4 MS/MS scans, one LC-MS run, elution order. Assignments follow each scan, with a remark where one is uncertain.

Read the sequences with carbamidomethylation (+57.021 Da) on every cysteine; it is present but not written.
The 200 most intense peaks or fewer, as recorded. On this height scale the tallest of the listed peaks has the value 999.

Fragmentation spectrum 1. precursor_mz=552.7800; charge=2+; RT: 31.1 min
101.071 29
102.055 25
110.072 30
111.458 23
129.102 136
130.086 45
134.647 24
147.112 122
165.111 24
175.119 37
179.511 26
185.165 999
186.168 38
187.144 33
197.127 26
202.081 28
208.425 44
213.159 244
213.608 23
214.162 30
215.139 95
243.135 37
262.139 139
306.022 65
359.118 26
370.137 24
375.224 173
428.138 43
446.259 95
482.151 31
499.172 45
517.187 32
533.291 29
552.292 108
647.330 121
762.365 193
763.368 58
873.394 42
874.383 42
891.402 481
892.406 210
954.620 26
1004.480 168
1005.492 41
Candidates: none found
Neutral mass: 1103.545 Da
Seems to contain ions of: VLEDNSALDK [z=2] - 147.11 y1, 213.16 b2, 262.14 y2, 375.22 y3, 446.26 y4, 533.29 y5, 762.37 y7, 891.40 y8

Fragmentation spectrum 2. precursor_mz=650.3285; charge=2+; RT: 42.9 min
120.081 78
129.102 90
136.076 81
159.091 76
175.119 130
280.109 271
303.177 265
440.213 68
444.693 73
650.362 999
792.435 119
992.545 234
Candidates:
- CFSIVFKDQR (probable, 85%)
- something else (outside chance, 15%)
Molecular formula: C58H90N16O16S
Error: -1.3 ppm
Neutral mass: 1298.642 Da
Matched peaks: 120.08 imm(F), 175.12 y1, 280.11 a2, 303.18 y2, 792.44 y6, 992.55 y8

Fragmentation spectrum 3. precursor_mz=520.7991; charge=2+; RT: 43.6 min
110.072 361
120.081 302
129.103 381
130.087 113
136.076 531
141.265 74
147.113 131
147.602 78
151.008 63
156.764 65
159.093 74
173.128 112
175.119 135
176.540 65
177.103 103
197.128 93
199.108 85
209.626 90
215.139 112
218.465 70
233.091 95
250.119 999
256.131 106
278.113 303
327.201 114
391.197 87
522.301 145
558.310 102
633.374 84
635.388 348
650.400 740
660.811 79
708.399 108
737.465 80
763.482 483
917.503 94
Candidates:
- NYLSIFRK (uncertain, 55%)
- something else (uncertain, 45%)
Neutral mass: 1039.584 Da
Matched peaks: 120.08 imm(F), 129.10 y1-18, 130.09 y1-17, 136.08 imm(Y), 147.11 y1, 250.12 a2, 278.11 b2, 391.20 b3, 633.37 y5-17, 650.40 y5, 763.48 y6

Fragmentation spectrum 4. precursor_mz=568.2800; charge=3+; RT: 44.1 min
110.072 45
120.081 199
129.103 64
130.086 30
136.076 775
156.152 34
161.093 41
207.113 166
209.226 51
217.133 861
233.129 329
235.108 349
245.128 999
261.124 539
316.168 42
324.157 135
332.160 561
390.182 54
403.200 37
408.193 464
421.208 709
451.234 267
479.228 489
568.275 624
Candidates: unknown
Neutral mass: 1701.818 Da

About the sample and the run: Source species: Homo sapiens. Recorded for this sample: run type: fraction series; material: kidney cortex biopsy, pooled; fraction: gel slice 09. The protein sample was treated with trypsin for digestion. The instrument used was Q Exactive HF.